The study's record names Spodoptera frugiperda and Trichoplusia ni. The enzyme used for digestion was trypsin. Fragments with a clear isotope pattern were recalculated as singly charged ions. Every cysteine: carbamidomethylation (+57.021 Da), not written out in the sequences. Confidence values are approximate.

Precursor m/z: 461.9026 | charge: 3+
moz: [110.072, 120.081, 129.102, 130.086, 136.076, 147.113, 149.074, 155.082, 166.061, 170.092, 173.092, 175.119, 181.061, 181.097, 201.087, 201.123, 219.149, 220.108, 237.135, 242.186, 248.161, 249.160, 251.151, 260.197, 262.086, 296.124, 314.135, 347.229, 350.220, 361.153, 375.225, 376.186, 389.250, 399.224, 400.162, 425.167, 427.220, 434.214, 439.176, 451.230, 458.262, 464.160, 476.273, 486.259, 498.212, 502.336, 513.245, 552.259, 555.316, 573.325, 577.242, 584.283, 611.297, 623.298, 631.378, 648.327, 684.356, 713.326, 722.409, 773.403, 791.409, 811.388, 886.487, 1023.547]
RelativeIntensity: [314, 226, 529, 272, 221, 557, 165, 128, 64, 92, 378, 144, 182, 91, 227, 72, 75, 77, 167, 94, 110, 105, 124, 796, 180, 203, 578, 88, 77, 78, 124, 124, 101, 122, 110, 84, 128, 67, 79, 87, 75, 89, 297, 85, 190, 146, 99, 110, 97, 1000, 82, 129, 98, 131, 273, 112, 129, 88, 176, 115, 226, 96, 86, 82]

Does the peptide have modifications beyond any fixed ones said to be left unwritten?
Yes. On the peptide: oxidation on M2.

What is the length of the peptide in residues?
12 residues.

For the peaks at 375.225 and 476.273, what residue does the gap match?
The interval measures 101.048 and matches threonine (T), residue mass 101.048.

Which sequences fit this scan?
NM[Oxidation]VHLAEPTDLK - secure, 99%

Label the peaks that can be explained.
immonium H	110.072
y1-H2O	129.102
y1-NH3	130.086
y1	147.113
internal AE-CO	173.092
internal AE	201.087
internal VH	237.135
y2-H2O	242.186
internal HL	251.151
y2	260.197
b2	262.086
internal PTD-H2O	296.124
internal PTD	314.135
internal VHL	350.220
b3	361.153
y3	375.225
internal PTDL	427.220
b4-CH4SO	434.214
internal HLAE	451.230
y4-H2O	458.262
y4	476.273
b4	498.212
y5-H2O	555.316
y5	573.325
b5	611.297
y6-H2O	684.356
y7	773.403
y8	886.487
y9	1023.547

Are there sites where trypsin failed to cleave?
None were missed.

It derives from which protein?
Pentatricopeptide repeat-containing protein 2, mitochondrial-like (LOC118265653, A0A2H1VPG8, Spodoptera frugiperda), residues 85 to 96.

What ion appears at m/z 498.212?
Ion b4 is the peak at m/z 498.212: the first 4 residues (NMVH), charge 1+.

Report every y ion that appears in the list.
y1, y2, y3, y4, y5, y7, y8 and y9.